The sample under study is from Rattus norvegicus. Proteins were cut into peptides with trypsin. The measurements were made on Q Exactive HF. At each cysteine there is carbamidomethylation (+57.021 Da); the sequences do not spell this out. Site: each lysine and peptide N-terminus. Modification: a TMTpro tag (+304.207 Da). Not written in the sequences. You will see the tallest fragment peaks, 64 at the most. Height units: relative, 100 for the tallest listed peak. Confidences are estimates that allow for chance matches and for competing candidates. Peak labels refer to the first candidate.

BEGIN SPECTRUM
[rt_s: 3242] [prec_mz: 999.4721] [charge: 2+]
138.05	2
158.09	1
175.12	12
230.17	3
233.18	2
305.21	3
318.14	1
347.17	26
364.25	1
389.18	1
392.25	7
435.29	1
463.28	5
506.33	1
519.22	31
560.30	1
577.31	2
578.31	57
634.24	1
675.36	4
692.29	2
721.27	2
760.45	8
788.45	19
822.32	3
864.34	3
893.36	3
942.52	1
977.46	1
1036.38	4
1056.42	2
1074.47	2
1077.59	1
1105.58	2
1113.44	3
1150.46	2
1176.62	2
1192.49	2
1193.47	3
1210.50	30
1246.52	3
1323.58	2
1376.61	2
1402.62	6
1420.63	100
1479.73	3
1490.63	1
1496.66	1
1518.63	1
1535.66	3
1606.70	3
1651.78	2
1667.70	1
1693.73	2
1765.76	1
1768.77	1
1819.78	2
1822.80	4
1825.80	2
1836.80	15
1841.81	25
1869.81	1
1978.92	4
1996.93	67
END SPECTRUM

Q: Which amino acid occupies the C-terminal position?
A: R (arginine).

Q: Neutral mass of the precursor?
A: 1996.930 Da, from (m/z − 1.00728) × 2.

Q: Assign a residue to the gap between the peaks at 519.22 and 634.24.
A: Between the peaks lies a gap of 115.02, matching aspartate (D), for which the residue mass is 115.03.

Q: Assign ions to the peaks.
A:
y1-NH3	158.09
y1	175.12
cleaved tag	305.21
int PGY	318.14
y3	347.17
a1	364.25
int PGYA	389.18
b1	392.25
a2	435.29
b2	463.28
y5	519.22
b3-H2O	560.30
b3	578.31
y6	634.24
b4	675.36
y7	721.27
a5	760.45
b5	788.45
y8	822.32
y9	893.36
b7	942.52
y10	1056.42
a8	1077.59
b8	1105.58
y11	1113.44
b9	1176.62
y12-H2O	1192.49
y12-NH3	1193.47
y12	1210.50
y13	1323.58
y14-H2O	1402.62
y14	1420.63
b12	1479.73
y15-NH3	1518.63
y15	1535.66
y16	1606.70
b14	1651.78

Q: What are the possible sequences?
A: SADPLPGYATSDGDGDR
Reliability: 0.99
Other possibilities: nothing close

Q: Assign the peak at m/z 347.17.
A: m/z 347.17 is assigned as y3, that is, the last 3 residues (GDR), charge 1+.

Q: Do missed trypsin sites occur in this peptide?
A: Count: 0.